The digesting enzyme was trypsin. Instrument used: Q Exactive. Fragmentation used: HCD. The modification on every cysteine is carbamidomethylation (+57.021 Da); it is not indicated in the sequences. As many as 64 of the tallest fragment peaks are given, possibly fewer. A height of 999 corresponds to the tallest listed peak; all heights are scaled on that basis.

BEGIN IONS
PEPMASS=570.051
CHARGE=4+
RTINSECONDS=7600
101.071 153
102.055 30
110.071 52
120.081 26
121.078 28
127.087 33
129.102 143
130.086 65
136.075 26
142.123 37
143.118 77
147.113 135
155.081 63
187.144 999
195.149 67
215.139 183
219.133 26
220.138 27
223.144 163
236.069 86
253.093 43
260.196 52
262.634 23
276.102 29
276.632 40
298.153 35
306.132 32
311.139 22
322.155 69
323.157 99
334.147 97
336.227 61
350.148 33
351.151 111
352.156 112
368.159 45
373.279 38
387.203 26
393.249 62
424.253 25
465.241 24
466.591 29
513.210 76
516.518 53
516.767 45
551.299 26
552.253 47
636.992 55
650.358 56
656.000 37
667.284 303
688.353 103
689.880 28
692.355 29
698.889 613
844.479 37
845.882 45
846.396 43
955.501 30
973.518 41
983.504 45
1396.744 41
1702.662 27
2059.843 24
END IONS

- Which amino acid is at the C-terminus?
  K, that is, lysine.

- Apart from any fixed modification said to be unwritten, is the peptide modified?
  Nope.

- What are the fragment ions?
  imm. E (102.055) | imm. H (110.071) | internal PG-CO (127.087) | y(1)-H2O+ (129.102) | y(1)-NH3+ (130.086) | imm. Y (136.075) | y(1)+ (147.113) | internal PG (155.081) | y(3)++ (187.144) | b(2)+ (215.139) | internal HD (253.093) | y(2)+ (260.196) | internal HDP (350.148) | y(3)+ (373.279) | internal PPTK (424.253) | internal PYHD (513.210) | y(18)++++ (516.518) | y(18)++++ 13C (516.767) | internal PGPYH (552.253) | y(16)+++ (636.992) | y(11)++ (650.358) | y(17)+++ (656.000) | internal PGPYHD (667.284) | y(18)+++ (688.353) | y(12)-H2O++ (689.880) | y(12)++ (698.889) | y(7)+ (844.479) | y(8)-H2O+ (955.501) | y(8)+ (973.518) | y(17)++ (983.504) | y(12)+ (1396.744)

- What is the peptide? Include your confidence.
  #1 TLPGPYHDPPTKEEVNELLK (prob. 0.99)